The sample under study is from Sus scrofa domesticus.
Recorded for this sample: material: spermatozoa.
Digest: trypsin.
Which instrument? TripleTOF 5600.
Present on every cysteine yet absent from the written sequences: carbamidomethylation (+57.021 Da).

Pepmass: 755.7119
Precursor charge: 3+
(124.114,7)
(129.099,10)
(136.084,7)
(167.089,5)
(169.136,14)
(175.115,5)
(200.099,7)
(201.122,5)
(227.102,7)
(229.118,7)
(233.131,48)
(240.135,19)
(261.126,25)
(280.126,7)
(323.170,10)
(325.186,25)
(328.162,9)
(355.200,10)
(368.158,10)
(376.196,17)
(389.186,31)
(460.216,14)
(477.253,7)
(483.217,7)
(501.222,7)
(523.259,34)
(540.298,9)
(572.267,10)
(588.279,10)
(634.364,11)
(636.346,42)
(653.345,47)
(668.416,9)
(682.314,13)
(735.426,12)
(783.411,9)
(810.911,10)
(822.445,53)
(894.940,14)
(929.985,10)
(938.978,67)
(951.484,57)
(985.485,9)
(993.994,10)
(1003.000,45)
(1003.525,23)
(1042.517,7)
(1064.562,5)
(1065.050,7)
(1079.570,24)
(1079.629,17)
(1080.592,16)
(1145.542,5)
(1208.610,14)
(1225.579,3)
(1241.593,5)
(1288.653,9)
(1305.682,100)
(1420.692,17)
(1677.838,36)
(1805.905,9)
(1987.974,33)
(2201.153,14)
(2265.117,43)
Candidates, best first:
1) M(+15.99)LQAQGSLDPEKESVLFSNR | near certain
Molecular formula: C96H157N27O34S
Monoisotopic mass: 2264.1107 Da
Precursor mass error: +1.4 ppm
Share of listed intensity explained: 75%
Cleavages seen: 15 of 19
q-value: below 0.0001
Source protein: Mitochondrial import receptor subunit TOM34 (TOMM34, A0A4X1TUC1)
Location: 38-57
Fragment assignments: 201.122 is int(SL) | 227.102 is int(PE) | 229.118 is int(LD) | 233.131 is a2 | 261.126 is b2 | 325.186 is b3-CH4SO | 328.162 is int(QAQ) | 376.196 is y3 | 389.186 is b3 | 460.216 is b4 | 523.259 is y4 | 540.298 is y9²⁺ | 588.279 is b5 | 636.346 is y5 | 653.345 is y11²⁺ | 735.426 is y6 | 810.911 is y14²⁺ | 822.445 is y7 | 894.940 is y16-NH3²⁺ | 929.985 is y17-H2O²⁺ | 938.978 is y17²⁺ | 951.484 is y8 | 993.994 is y18-H2O²⁺ | 1003.000 is y18²⁺ | 1079.570 is y9 | 1208.610 is y10 | 1288.653 is y11-NH3 | 1305.682 is y11 | 1420.692 is y12 | 1677.838 is y15 | 1805.905 is y16 | 1987.974 is y18-NH3 | 2265.117 is precursor